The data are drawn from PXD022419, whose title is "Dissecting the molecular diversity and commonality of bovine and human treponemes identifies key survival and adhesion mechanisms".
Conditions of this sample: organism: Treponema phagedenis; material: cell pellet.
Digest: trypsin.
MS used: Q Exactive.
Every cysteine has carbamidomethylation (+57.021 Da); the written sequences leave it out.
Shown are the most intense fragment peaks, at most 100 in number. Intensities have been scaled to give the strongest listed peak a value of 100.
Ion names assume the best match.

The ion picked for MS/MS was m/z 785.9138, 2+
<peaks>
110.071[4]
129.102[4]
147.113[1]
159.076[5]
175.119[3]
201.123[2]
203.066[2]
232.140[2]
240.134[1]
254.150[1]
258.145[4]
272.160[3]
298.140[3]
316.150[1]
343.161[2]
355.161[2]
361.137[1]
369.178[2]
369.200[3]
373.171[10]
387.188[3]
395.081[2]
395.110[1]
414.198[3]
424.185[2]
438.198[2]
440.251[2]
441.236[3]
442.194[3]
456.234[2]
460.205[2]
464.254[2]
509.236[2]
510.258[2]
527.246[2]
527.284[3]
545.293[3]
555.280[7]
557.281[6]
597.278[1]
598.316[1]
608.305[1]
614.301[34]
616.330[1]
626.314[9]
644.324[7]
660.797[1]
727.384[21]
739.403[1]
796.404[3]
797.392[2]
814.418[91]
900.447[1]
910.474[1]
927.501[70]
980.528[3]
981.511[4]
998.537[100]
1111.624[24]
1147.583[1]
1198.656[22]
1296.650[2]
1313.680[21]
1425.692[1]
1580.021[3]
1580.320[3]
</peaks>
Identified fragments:
- y1, 175.119
- y2, 232.140
- y3, 369.200
- y4, 456.234
- y5, 557.281
- y6, 614.301
- y7, 727.384
- y8, 814.418
- y9, 927.501
- y9++, 464.254
- y10, 998.537
- y11, 1111.624
- y12, 1198.656
- y13, 1313.680
- b2, 159.076
- b3, 258.145
- b4, 373.171
- b5, 460.205
- b7, 644.324
- y6-NH3, 597.278
- y8-H2O, 796.404
- y8-NH3, 797.392
- y9-NH3, 910.474
- y10-H2O, 980.528
- y10-NH3, 981.511
- y13-NH3, 1296.650
- b3-H2O, 240.134
- b4-H2O, 355.161
- b5-H2O, 442.194
- b6-H2O, 555.280
- b7-H2O, 626.314
- b8-H2O, 739.403
- a7, 616.330
- int. SL, 201.123
- int. DS, 203.066
- int. SLA-H2O, 254.150
- int. SLA, 272.160
- int. DSL-H2O, 298.140
- int. DSL, 316.150
- int. DSLA, 387.188
- imm. H, 110.071
Proposed sequence: TGVDSLAISIGTSHGR, 99%
Chemical formula: C65H111N21O24
Monoisotopic mass: 1569.8111 Da
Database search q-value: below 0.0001
Neutral mass: 1569.813 Da